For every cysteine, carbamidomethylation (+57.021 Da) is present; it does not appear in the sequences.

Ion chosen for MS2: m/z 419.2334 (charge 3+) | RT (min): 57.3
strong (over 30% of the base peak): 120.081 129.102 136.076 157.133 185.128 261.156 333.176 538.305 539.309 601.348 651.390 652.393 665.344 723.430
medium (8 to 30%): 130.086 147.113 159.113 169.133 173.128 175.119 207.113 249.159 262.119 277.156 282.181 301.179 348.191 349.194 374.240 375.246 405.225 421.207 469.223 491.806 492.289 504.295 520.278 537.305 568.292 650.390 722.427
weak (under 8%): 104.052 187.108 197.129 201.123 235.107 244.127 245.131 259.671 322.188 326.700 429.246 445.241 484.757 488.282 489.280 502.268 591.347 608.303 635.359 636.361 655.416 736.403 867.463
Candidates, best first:
1. VKYTVPVM[Oxidation]FR - secure
Chemical formula: C59H94N14O14S
Calculated monoisotopic mass: 1254.6795 Da
Intensity explained: 26%
Bonds covered: 5 of 9
Neutral mass: 1254.678 Da
Order not fixed by the main ion series: V1-V5
Annotation: 104.052: immonium M; 120.081: immonium F; 136.076: immonium Y; 175.119: y1; 301.179: y5-64^2+; 322.188: y2; 333.176: y5^2+; 405.225: y3-64; 469.223: y3; 504.295: y4-64; 568.292: y4; 591.347: b5; 601.348: y5-64; 665.344: y5
Likely co-fragmented peptide: FNFIKYPNSK (3+, m/z 419.89): 147.113: y1; 262.119: b2; 348.191: y3; 445.241: y4; 608.303: y5; 736.403: y6

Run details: The digest was prepared with trypsin. Recorded with HCD fragmentation (instrument: Orbitrap Exploris 480).